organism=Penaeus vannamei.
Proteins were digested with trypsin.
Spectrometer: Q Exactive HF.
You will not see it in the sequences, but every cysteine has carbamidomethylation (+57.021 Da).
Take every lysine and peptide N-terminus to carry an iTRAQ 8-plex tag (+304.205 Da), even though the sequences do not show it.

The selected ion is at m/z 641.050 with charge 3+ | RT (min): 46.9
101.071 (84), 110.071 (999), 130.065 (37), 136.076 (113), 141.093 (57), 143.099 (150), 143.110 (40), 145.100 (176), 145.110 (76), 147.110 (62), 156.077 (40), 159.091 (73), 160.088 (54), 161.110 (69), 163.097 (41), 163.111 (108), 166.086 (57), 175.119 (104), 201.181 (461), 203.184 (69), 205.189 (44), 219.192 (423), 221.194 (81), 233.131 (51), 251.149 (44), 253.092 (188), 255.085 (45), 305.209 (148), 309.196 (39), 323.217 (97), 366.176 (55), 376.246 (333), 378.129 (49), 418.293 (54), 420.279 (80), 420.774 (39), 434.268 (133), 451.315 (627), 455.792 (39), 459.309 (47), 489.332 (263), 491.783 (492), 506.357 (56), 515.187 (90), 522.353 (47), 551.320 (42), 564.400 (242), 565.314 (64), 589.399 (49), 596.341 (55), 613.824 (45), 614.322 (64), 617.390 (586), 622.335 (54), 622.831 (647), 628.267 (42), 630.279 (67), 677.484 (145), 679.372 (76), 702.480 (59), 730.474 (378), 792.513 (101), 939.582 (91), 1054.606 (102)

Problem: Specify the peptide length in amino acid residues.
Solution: 11 amino acid residues.

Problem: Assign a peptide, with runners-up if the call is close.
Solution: ALQLHDFDLIK
Conf.: very high, 99%

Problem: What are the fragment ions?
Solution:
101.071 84 Imm-Q
110.071 999 Imm-H
130.065 37 none
136.076 113 none
141.093 57 none
143.099 150 none
143.110 40 none
145.100 176 none
145.110 76 none
147.110 62 none
156.077 40 none
159.091 73 none
160.088 54 none
161.110 69 none
163.097 41 none
163.111 108 none
166.086 57 none
175.119 104 none
201.181 461 none
203.184 69 none
205.189 44 none
219.192 423 none
221.194 81 none
233.131 51 none
251.149 44 internal LH
253.092 188 internal HD
255.085 45 none
305.209 148 none
309.196 39 none
323.217 97 none
366.176 55 internal LHD
376.246 333 b1
378.129 49 internal DFD
418.293 54 none
420.279 80 none
420.774 39 none
434.268 133 b5 2+
451.315 627 y1
455.792 39 none
459.309 47 none
489.332 263 b2
491.783 492 b6 2+
506.357 56 none
515.187 90 internal HDFD
522.353 47 none
551.320 42 none
564.400 242 y2
565.314 64 b7 2+
589.399 49 a3
596.341 55 y7 2+
613.824 45 b8-H2O 2+
614.322 64 b8-NH3 2+
617.390 586 b3
622.335 54 none
622.831 647 b8 2+
628.267 42 none
630.279 67 none
677.484 145 y3
679.372 76 b9 2+
702.480 59 a4
730.474 378 b4
792.513 101 y4
939.582 91 y5
1054.606 102 y6